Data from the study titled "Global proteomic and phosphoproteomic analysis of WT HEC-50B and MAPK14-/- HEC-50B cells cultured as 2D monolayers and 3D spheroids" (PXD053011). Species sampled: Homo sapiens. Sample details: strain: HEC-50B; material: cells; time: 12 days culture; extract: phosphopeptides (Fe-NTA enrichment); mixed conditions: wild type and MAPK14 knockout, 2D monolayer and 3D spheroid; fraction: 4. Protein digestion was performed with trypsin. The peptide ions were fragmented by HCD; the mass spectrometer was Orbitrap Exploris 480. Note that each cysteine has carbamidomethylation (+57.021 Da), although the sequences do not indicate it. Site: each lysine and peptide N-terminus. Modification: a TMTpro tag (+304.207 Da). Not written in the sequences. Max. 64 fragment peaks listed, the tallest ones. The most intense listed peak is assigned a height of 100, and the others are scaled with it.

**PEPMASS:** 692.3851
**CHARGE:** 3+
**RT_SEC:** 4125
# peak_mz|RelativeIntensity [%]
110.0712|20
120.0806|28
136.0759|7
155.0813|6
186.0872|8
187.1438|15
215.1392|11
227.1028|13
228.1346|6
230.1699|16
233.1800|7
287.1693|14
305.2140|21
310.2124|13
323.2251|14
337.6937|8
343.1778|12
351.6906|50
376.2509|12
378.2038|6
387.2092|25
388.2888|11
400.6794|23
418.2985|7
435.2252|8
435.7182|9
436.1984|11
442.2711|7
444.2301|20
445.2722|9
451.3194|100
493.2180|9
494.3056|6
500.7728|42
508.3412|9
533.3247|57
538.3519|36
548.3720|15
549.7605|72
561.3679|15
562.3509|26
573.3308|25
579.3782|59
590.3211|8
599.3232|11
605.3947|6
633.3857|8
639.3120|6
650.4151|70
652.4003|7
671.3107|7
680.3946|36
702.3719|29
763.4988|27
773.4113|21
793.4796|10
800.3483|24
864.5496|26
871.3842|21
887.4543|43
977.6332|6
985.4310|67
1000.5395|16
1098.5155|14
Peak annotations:
mz,ion
451.3194,y1+ +K
579.3782,y2+ +Q
650.4151,y3+ +A
763.4988,y4+ +L
864.5496,y5+ +T
977.6332,y6+ +L
376.2509,b1+ +A
671.3107,b3+ +S(+79.97)Q
800.3483,b4+ +E
871.3842,b5+ +A
985.4310,b6+ +N
1098.5155,b7+ +L
561.3679,y2-H2O+
562.3509,y2-NH3+
633.3857,y3-NH3+
445.2722,b2-H3PO4+
573.3308,b3-H3PO4+
702.3719,b4-H3PO4+
773.4113,b5-H3PO4+
887.4543,b6-H3PO4+
1000.5395,b7-H3PO4+
186.0872,internal AN
187.1438,internal LT-CO
215.1392,internal LT
228.1346,internal NL
305.2140,cleaved tag
Call: AS(+79.97)QEANLLTLAQK [99%]
Chemical formula: C75[13C]14H154N19[15N]4O30P
Theoretical neutral mass: 2074.1321 Da
Bond coverage: 11 of 12
Source protein: Mitotic deacetylase-associated SANT domain protein (MIDEAS, Q6PJG2)
Location: 460-472
Taxon: Homo sapiens
Neutral mass: 2074.133 Da